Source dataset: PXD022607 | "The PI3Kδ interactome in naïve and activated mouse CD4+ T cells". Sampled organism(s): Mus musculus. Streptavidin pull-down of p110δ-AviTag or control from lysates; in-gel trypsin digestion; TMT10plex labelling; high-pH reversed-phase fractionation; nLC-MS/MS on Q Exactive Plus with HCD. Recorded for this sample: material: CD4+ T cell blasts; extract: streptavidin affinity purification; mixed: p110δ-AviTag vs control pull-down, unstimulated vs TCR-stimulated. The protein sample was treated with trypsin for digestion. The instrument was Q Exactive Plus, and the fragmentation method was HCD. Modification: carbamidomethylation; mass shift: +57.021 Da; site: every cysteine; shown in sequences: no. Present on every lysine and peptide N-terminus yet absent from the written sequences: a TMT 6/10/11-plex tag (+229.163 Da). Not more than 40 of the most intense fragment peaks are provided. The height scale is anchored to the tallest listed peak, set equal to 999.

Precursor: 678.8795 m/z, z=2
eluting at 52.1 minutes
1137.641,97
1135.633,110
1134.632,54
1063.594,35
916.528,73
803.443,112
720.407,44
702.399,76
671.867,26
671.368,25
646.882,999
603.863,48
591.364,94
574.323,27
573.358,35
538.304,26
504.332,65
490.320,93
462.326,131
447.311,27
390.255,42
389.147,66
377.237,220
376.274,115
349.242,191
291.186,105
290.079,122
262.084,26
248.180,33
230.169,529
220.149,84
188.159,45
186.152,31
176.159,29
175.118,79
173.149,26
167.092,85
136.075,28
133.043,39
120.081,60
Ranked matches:
#1 FIM(+15.99)ESGAK [0.99]
Modified residues: oxidation on M3 | Elemental formula: C55[13C]8H103N11[15N]2O17S | Theoretical neutral mass: 1355.7525 Da | Matched intensity: 69% | Bond coverage: 7 of 7 | Protein match: Small ribosomal subunit protein uS3 (Rps3, P62908) | Location: 125-132 | Taxon: Mus musculus | Neutral mass: 1355.744 Da
Fragment ions:
ion	m/z
y1	376.274
y2	447.311
y3	504.332
y4	591.364
y5	720.407
b1	377.237
b2	490.320
y4-H2O	573.358
y5-H2O	702.399
y6-CH4SO	803.443
y7-CH4SO	916.528
a1	349.242
a2	462.326
precursor-CH4SO(2+)	646.882
Imm-F	120.081
intact tag	230.169